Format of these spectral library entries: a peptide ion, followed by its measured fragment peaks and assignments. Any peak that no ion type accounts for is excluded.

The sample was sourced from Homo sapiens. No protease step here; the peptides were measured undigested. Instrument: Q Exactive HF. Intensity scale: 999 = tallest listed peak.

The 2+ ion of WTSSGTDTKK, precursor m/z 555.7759
- 84.081		513 (imm(K-NH3))
- 129.102		797 (y1-H2O+)
- 147.113		102 (y1+)
- 159.092		963 (imm(W))
- 230.150		83 (internal TK)
- 260.139		182 (a2+)
- 270.124		57 (b2-H2O+)
- 275.208		74 (y2+)
- 288.134		149 (b2+)
- 357.155		50 (b3-H2O+)
- 376.255		173 (y3+)
- 491.282		37 (y4+)
- 592.329		36 (y5+)
- 649.353		147 (y6+)
- 718.373		34 (y7-H2O+)
- 736.384		248 (y7+)
- 805.404		124 (y8-H2O+)
- 823.415		999 (y8+)
- 906.452		39 (y9-H2O+)
- 924.463		424 (y9+)
P(correct): 0.99

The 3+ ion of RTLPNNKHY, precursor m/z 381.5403
- 84.082		976 (imm(K-NH3))
- 86.097		544 (imm(L/I))
- 110.072		445 (imm(H))
- 136.076		590 (imm(Y))
- 182.082		236 (y1+)
- 258.157		308 (b2+)
- 319.141		320 (y2+)
- 343.246		318 (a3+)
- 371.241		999 (b3+)
- 561.279		83 (y4+)
- 582.337		74 (b5+)
- 658.298		91 (y5-NH3+)
- 675.323		102 (y5+)
- 696.379		49 (b6+)
- 772.378		121 (y6+)
- 824.475		137 (b7+)
- 943.523		130 (b8-H2O+)
P(correct): 0.99

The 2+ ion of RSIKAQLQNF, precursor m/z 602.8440
- 84.045		346 (imm(Q-NH3))
- 84.081		932 (imm(K-NH3))
- 86.097		999 (imm(L/I))
- 120.081		289 (imm(F))
- 166.087		199 (y1+)
- 263.103		201 (y2-NH3+)
- 280.129		170 (y2+)
- 329.230		102 (a3+)
- 357.226		236 (b3+)
- 390.177		111 (y3-H2O+)
- 391.161		97 (y3-NH3+)
- 485.321		186 (b4+)
- 556.356		92 (b5+)
- 656.423		110 (a6+)
- 667.390		119 (b6-NH3+)
- 684.416		377 (b6+)
- 769.506		306 (a7+)
- 797.501		448 (b7+)
- 897.564		94 (a8+)
- 925.561		529 (b8+)
P(correct): 0.99